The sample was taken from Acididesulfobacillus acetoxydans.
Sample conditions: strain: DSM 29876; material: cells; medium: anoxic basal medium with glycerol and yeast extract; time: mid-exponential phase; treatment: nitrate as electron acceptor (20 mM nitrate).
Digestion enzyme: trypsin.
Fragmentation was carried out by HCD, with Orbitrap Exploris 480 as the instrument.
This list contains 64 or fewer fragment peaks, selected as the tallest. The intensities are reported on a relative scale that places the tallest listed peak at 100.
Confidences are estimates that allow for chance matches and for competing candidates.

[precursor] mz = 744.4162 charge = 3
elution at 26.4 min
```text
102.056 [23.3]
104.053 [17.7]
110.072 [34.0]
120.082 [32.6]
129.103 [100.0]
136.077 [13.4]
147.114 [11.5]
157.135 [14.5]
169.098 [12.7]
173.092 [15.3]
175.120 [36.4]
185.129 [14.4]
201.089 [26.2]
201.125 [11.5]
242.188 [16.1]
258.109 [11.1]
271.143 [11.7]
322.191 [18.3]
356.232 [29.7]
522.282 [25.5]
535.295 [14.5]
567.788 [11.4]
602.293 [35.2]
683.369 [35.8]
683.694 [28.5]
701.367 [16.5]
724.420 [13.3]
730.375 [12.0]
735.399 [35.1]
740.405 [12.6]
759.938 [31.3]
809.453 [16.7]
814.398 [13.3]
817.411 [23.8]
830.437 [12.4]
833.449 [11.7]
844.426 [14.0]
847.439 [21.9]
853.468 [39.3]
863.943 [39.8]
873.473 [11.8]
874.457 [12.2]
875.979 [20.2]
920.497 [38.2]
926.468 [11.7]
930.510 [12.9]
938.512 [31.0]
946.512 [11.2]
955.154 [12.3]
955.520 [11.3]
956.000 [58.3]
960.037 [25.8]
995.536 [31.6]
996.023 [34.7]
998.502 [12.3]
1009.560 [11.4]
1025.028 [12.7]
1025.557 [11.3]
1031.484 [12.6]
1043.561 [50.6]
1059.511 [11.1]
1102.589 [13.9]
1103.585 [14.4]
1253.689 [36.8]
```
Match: LKNPYFSKPIPVGWQTEVK, 0.90
Mods: none
Elemental formula: C107H163N25O27
Intensity explained: 34%
Protein: Stage IV sporulation protein B (DEACI_2526, A0A8S0XC70)
Location: 294-312
Species: Acididesulfobacillus acetoxydans
Precursor neutral mass: 2230.227 Da
Peaks accounted for:
102.06	imm. E
120.08	imm. F
129.10	y1-H2O
136.08	imm. Y
147.11	y1
242.19	b2
356.23	b3
522.28	y9(2+)
847.44	y7
920.50	b16-NH3(2+)
938.51	y16(2+)
946.51	y8
995.54	y17(2+)
1025.56	y9-H2O
1043.56	y9
1253.69	y11